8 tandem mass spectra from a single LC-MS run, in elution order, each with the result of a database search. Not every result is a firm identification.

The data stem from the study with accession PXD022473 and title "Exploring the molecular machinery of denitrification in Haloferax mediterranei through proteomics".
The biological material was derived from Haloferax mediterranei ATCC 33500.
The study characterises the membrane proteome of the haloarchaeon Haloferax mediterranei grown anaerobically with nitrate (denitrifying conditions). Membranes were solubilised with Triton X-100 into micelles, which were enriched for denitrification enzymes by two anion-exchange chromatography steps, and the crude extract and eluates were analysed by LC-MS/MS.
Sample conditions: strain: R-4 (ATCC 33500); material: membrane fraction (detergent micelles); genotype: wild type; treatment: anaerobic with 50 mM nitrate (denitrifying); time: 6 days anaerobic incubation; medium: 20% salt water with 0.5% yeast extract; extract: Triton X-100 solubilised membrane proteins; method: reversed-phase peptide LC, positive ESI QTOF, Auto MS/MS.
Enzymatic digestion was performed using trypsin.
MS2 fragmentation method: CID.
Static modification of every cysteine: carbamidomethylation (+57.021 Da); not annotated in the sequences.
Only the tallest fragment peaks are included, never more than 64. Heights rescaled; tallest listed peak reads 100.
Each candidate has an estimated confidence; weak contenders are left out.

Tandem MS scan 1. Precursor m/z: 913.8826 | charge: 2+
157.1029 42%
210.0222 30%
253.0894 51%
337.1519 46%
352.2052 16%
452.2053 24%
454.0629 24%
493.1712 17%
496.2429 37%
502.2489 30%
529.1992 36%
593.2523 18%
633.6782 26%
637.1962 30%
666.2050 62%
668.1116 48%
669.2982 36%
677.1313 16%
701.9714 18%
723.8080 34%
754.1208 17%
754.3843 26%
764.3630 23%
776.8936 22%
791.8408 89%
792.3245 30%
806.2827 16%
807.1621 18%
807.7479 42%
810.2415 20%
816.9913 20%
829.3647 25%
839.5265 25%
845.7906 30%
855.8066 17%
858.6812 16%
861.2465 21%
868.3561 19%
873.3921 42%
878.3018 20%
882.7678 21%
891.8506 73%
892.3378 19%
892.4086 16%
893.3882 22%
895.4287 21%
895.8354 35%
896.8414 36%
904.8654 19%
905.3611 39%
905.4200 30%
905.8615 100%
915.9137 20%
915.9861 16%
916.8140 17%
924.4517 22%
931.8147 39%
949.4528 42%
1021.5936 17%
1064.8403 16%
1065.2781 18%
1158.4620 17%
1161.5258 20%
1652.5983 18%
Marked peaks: 764.3630 -> y7, 949.4528 -> y9 +GQ, 1161.5258 -> y11 +PD, 791.8408 -> y14²⁺ +FHD(na), 529.1992 -> b4, 666.2050 -> b5 +D(na), 878.3018 -> b7 +PD, 1652.5983 -> b15, 904.8654 -> precursor-H2O²⁺, 905.3611 -> precursor-NH3²⁺
Suggested sequence: DEFHDPDGQWTGTSGR, carrying a sodium ion in place of a proton (+21.982 Da) at an undetermined site
How sure: 40%

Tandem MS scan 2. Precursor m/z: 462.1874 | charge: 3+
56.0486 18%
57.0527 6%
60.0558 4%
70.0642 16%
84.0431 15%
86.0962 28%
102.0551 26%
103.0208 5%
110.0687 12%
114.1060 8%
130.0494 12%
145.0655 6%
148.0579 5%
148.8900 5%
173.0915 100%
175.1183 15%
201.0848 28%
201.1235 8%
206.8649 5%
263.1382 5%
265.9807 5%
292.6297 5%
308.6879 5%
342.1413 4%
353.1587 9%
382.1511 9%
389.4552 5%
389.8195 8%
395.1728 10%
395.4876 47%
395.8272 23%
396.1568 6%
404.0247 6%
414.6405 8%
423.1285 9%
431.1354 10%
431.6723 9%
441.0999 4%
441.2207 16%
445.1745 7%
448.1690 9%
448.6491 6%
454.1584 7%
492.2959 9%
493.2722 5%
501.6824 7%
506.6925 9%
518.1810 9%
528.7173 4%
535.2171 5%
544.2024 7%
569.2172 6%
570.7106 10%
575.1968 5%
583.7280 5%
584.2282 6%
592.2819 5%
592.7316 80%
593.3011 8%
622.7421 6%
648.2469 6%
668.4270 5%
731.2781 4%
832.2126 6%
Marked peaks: no ion series assigned
Suggested sequence: no peptide assigned

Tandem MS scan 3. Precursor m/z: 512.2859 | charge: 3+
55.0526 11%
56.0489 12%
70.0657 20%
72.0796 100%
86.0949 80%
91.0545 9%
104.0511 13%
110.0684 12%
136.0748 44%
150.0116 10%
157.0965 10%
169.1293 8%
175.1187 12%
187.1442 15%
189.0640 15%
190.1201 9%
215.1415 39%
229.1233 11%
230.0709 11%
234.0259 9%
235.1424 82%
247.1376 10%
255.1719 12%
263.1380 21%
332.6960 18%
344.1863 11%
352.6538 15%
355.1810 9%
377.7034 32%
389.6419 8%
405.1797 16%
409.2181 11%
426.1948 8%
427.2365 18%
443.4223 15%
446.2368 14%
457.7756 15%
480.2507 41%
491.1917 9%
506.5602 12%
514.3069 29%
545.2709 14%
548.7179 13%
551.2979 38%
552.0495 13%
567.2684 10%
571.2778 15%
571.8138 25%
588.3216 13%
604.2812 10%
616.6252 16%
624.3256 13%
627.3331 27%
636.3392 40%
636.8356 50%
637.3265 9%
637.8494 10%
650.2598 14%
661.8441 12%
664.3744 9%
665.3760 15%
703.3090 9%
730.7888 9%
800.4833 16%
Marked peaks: 175.1187 -> y1 +R, 409.2181 -> y3 +YA, 480.2507 -> y4 +A, 551.2979 -> y5 +A, 664.3744 -> y6 +L, 332.6960 -> y6²⁺, 215.1415 -> b2 +IT, 588.3216 -> b5 +AK(carb)M, 377.7034 -> b7-H2O²⁺, 427.2365 -> b8-H2O²⁺, 636.3392 -> b12-H2O²⁺, 636.8356 -> b12-NH3²⁺, 187.1442 -> a2, 70.0657 -> immonium P, 72.0796 -> immonium V, 86.0949 -> immonium L/I, 104.0511 -> immonium M, 136.0748 -> immonium Y
Suggested sequence: ITAK(carb)MPSVLAAYAR
How sure: 75%
Competing matches: (carb)-ITAKMPSVLAAYAR - 10%
Too few site-determining ions to place the modification firmly.
Protein match: Citrate synthase (citZ, I3R1Q7)

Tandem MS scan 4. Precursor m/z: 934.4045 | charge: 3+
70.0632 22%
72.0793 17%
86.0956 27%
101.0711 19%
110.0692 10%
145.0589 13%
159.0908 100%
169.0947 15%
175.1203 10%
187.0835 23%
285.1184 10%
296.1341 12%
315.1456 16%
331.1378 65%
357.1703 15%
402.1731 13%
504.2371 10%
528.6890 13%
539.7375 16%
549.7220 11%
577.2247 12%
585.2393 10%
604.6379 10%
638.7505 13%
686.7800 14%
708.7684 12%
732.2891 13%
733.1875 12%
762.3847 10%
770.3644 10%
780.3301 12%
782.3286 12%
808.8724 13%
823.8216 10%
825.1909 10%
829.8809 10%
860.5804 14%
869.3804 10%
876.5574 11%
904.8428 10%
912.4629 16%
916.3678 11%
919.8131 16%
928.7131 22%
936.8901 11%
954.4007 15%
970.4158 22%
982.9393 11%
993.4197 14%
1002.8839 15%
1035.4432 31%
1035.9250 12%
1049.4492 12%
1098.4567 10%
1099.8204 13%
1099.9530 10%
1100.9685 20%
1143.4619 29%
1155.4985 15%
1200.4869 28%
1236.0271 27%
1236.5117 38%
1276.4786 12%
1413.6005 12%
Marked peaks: 175.1203 -> y1 +R, 504.2371 -> y4 +EAE, 782.3286 -> y6 +YD, 970.4158 -> y8 +ST, 1098.4567 -> y9 +Q, 1155.4985 -> y10 +G, 1035.4432 -> y17²⁺, 1099.9530 -> y18²⁺ +E, 1143.4619 -> y19²⁺ +S, 1200.4869 -> y20²⁺ +N, 1236.0271 -> y21²⁺ +A, 145.0589 -> b2 +SG, 331.1378 -> b3 +W, 402.1731 -> b4 +A, 732.2891 -> b7 +NSE, 1276.4786 -> b11, 585.2393 -> b6-H2O, 928.7131 -> precursor-NH3³⁺, 86.0956 -> immonium L/I, 101.0711 -> immonium Q, 159.0908 -> immonium W
Suggested sequence: SGWANSEYMDLIEQGQSTYDEAER with a sodium ion in place of a proton (+21.982 Da) (unlocalised)
How sure: 90%
Protein match: ABC transporter substrate-binding protein (oppA, I3R270)

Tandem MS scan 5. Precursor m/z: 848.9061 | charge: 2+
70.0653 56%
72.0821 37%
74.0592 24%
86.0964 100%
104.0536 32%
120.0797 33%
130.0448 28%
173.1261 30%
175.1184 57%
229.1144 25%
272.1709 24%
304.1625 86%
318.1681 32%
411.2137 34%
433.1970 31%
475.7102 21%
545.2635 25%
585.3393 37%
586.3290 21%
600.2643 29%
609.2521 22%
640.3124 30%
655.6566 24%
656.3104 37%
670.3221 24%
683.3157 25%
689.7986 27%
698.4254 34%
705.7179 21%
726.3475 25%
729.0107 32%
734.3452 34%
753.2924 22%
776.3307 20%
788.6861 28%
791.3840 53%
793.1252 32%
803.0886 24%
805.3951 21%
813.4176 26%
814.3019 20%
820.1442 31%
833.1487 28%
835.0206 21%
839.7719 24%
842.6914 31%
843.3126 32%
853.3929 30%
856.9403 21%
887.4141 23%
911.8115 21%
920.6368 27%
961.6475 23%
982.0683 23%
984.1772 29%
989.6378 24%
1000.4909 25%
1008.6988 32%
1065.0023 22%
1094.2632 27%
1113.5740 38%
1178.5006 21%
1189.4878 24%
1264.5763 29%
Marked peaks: no ion series assigned
Suggested sequence: unidentified

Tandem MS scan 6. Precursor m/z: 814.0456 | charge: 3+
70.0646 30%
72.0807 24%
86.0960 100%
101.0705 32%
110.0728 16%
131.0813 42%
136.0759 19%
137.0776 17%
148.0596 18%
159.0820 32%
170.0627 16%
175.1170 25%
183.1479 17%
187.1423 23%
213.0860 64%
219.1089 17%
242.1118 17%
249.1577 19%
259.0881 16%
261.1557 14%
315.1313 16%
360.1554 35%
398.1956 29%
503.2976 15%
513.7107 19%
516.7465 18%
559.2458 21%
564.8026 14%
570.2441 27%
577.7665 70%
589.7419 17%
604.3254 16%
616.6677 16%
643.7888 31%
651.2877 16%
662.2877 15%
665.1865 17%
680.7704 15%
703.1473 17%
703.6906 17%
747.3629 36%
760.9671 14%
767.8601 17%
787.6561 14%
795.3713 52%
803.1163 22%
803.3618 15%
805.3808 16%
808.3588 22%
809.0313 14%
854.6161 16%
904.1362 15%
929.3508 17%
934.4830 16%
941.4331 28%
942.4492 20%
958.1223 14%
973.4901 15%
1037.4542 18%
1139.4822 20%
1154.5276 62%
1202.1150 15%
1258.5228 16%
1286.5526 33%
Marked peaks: no ion series assigned
Suggested sequence: none found

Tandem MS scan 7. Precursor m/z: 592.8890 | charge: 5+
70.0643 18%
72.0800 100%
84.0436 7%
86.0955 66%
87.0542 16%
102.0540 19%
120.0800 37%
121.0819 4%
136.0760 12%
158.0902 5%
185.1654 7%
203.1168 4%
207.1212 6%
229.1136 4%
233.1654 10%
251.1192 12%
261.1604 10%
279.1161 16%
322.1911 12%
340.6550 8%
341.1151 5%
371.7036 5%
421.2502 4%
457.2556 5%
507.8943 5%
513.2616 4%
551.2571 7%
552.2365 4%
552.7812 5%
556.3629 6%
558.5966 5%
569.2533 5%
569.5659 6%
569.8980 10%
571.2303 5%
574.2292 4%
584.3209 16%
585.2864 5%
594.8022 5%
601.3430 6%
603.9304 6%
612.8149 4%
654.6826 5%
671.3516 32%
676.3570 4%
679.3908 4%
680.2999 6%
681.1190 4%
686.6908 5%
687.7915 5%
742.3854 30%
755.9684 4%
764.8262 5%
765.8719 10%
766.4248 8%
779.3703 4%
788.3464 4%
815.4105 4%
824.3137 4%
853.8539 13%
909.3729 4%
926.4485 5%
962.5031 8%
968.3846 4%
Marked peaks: 322.1911 -> y2 +FR, 551.2571 -> y4 +ND, 680.2999 -> y5 +E, 340.6550 -> y5²⁺, 779.3703 -> y6 +V, 853.8539 -> y13²⁺, 261.1604 -> b2 +LF, 679.3908 -> b6, 766.4248 -> b7 +S, 158.0902 -> y1-NH3, 909.3729 -> y14-H2O²⁺, 233.1654 -> a2, 70.0643 -> immonium P, 72.0800 -> immonium V, 84.0436 -> immonium E-H2O, 86.0955 -> immonium L/I, 87.0542 -> immonium N, 102.0540 -> immonium E, 120.0800 -> immonium F, 136.0760 -> immonium Y, 121.0819 -> immonium F 13C
Suggested sequence: LFPHALSLFVEPEYEEEIVENDFR plus a potassium ion in place of a proton (+37.956 Da), site not determined
How sure: 40%

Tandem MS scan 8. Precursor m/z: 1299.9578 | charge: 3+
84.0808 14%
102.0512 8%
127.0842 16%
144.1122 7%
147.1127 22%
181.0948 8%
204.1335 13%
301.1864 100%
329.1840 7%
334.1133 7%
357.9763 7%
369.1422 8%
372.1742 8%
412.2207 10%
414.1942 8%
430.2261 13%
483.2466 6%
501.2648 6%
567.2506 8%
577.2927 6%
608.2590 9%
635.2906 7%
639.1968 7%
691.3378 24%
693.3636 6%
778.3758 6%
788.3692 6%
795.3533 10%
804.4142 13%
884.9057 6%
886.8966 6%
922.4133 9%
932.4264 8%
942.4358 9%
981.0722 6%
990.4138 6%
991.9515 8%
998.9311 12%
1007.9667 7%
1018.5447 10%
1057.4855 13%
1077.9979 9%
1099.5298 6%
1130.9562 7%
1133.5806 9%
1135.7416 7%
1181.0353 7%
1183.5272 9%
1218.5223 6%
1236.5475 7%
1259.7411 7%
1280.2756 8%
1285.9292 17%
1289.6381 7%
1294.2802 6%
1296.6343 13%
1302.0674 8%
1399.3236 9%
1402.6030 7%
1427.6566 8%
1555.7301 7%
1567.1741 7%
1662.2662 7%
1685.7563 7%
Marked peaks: no ion series assigned
Suggested sequence: no confident match